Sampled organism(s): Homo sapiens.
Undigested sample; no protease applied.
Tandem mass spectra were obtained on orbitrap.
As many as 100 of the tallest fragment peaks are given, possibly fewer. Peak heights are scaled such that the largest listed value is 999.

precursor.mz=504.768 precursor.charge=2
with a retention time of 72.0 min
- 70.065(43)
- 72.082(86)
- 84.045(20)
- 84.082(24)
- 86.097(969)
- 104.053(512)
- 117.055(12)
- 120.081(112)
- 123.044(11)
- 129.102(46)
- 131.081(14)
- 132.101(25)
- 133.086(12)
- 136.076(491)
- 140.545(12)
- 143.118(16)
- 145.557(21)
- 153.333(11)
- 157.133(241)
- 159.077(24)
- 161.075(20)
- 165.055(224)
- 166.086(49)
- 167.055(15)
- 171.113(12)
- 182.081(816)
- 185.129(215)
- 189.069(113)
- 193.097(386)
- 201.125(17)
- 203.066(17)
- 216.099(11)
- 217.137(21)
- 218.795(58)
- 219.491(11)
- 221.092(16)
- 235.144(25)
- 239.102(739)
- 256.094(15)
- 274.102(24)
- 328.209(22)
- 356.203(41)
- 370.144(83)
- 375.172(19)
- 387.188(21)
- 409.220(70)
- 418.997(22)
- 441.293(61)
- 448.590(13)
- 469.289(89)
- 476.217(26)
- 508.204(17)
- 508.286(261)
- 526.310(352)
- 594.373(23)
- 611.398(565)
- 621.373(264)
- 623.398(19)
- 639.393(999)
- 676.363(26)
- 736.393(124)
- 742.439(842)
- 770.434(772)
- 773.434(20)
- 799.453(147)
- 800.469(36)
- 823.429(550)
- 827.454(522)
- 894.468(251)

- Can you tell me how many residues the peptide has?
  9 amino acid residues.

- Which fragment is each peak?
  182.081 (y1+) | 239.102 (y2+) | 370.144 (y3+) | 356.203 (b3+) | 469.289 (b4+) | 235.144 (b4++) | 526.310 (b5+) | 639.393 (b6+) | 770.434 (b7+) | 827.454 (b8+) | 221.092 (y2-H2O+) | 328.209 (a3+) | 441.293 (a4+) | 611.398 (a6+) | 742.439 (a7+) | 143.118 (IG-CO internal) | 161.075 (MG-CO internal) | 171.113 (IG internal) | 189.069 (MG internal) | 84.045 (imm Q-NH3) | 86.097 (imm L/I) | 104.053 (imm M) | 136.076 (imm Y)

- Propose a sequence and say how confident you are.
  RQAIGLMGY
Reliability: 0.99
Competing matches: n/a
Likely also present: IASDIVSRF (2+, m/z 504.28): 166.086 (y1+) | 185.129 (b2+) | 387.188 (b4+) | 409.220 (y3+) | 508.286 (y4+) | 621.373 (y5+) | 823.429 (y7+) | 894.468 (y8+)